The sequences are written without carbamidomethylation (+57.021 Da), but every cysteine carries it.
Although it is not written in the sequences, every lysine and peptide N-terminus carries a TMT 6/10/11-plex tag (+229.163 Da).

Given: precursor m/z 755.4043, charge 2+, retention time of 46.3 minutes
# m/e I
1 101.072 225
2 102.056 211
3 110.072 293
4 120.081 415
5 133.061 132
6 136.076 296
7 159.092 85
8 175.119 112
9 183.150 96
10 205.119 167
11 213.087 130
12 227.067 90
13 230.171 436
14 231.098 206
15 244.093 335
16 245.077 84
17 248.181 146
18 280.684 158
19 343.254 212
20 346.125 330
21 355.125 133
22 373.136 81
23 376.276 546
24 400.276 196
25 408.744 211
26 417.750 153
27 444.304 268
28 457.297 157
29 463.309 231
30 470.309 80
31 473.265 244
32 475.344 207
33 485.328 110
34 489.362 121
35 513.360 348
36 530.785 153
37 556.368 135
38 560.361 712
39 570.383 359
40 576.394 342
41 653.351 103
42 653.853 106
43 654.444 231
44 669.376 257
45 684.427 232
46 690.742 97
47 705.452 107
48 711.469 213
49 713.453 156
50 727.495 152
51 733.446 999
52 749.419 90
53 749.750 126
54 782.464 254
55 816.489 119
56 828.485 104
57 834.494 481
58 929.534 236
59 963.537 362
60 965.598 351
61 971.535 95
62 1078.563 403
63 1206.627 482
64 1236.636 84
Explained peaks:
| m/z | ion |
|---|---|
| 101.072 | Q immonium |
| 102.056 | E immonium |
| 136.076 | Y immonium |
| 205.119 | y2 |
| 230.171 | whole tag |
| 346.125 | int TED |
| 355.125 | int EDQ-H2O |
| 373.136 | int EDQ |
| 400.276 | b2 |
| 513.360 | b3 |
| 570.383 | b4 |
| 705.452 | a5 |
| 733.446 | b5 |
| 816.489 | b6-H2O |
| 834.494 | b6 |
| 963.537 | b7 |
| 1078.563 | b8 |
| 1206.627 | b9 |
ID: GILGYTEDQVVS
ID confidence: 0.98
PTMs: only the fixed ones; Elemental formula: C64[13C]4H109N14[15N]O23; Calculated monoisotopic mass: 1508.7925 Da; Mass error: +1.0 ppm; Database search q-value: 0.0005; Neutral mass: 1508.794 Da; Order not fixed by the main ion series: G1-I2, V11-S12

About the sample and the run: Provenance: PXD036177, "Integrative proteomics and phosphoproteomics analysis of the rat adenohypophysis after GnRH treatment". Organism of origin: Rattus norvegicus. Experimental condition: material: adenohypophysis; multiplexed conditions: negative control and GnRH (gonadorelin) treated. enzyme=trypsin. Tandem mass spectra were obtained on Q Exactive HF by means of HCD fragmentation.